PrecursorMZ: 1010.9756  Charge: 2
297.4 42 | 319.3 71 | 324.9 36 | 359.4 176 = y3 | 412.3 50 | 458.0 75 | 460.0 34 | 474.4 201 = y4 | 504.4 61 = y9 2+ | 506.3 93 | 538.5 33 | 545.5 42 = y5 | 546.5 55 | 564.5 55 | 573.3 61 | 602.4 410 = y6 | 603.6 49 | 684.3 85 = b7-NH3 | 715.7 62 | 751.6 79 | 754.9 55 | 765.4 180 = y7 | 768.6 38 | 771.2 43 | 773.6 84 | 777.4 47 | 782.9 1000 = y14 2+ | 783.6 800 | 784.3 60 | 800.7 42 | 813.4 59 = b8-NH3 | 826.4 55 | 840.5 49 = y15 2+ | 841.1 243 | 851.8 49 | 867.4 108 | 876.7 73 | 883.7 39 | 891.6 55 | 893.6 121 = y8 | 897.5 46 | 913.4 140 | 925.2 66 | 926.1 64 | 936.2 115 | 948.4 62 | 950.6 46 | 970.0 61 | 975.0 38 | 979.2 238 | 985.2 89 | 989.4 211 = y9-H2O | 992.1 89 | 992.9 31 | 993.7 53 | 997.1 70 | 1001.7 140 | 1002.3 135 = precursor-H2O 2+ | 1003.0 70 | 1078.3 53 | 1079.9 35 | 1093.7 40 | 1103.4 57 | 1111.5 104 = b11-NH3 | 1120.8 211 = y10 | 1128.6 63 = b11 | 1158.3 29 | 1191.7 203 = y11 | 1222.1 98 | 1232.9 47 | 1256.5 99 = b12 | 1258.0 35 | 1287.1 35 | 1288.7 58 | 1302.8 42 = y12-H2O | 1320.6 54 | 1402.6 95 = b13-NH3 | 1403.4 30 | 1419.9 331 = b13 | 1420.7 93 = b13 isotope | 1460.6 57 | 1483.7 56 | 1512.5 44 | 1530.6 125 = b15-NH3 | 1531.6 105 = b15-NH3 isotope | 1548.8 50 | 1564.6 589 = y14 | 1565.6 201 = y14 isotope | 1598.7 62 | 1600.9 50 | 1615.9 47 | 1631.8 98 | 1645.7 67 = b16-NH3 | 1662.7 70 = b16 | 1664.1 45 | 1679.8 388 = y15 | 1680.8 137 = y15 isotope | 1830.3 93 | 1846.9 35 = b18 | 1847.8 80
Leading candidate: GNAVDPM(ox)EALNQYGADAIR
How sure: 98%
Molecular formula: C84H133N25O31S; Error: +2.3 ppm; Bonds covered: 12 of 18; Protein match: Isoleucine--tRNA ligase (ileS, A0A1M6B3W7); Protein positions: 627-645; Residues the ladder does not order: G1-V4, P6-E8, A17-I18

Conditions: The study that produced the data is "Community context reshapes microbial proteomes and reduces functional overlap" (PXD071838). The proteins had been digested by trypsin. Fragmentation = CID. Low-resolution MS/MS; allow 0.5 m/z on fragment masses.